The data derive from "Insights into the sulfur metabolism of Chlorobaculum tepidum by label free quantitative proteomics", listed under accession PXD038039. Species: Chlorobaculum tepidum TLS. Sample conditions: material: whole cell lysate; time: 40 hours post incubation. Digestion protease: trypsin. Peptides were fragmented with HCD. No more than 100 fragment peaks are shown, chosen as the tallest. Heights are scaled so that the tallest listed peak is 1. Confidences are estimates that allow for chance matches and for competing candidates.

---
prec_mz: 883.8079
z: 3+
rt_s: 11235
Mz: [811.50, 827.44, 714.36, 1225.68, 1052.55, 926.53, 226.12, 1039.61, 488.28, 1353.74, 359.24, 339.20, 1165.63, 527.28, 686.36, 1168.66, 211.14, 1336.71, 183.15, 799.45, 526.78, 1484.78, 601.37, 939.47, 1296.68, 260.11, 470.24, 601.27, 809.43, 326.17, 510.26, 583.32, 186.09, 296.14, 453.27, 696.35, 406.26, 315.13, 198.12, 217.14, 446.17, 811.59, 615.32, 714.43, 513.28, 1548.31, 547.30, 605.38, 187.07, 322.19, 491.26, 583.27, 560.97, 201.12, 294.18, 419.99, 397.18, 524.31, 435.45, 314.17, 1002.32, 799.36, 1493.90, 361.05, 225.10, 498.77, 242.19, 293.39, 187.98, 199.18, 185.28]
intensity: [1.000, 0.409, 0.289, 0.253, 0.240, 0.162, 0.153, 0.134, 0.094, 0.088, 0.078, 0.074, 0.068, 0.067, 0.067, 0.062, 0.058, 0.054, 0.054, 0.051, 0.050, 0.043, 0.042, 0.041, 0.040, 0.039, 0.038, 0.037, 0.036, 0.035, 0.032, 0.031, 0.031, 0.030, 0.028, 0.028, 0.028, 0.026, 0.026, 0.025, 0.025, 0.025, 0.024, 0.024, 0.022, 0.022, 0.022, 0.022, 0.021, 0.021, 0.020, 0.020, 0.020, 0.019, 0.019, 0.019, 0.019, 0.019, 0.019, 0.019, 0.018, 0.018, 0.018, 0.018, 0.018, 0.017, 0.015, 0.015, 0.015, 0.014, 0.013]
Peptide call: IGFTSHALPQIMQGELDPLIEALR (confident)
Error: +0.9 ppm
Bond coverage: 13 of 23
Protein match: Peptide chain release factor 1 (prfA, Q8KG45)
Residues: 321-344
Measured neutral mass: 2648.402 Da
Stretches of unproven order: I1-A7, P9-Q10, P18-L19, A22-R24
Assigned peaks: internal-LP-28 (183.15), internal-QG (186.09), internal-GE (187.07), internal-PQ-28 (198.12), internal-LP (211.14), internal-SH (225.10), internal-PQ (226.12), internal-MQ (260.11), internal-SHA (296.14), internal-IEA (314.17), internal-QGE (315.13), internal-HAL (322.19), internal-LDP (326.17), internal-LPQ (339.20), y3 (359.24), internal-TSHA (397.18), y7^2+ (406.26), internal-MQGE (446.17), internal-PLIE (453.27), internal-PQIM (470.24), y4 (488.28), internal-PLIEA (524.31), b10^2+ (526.78), b11^2+ (583.32), y5 (601.37), a7 (686.36), b7-18 (696.35), b7 (714.36), a8 (799.45), b8-18 (809.43), y7 (811.50), b8 (827.44), y8 (926.53), y9 (1039.61), b10 (1052.55), b11 (1165.63), y10 (1168.66), y11 (1225.68), b12 (1296.68), y12-17 (1336.71), y12 (1353.74), y13 (1484.78)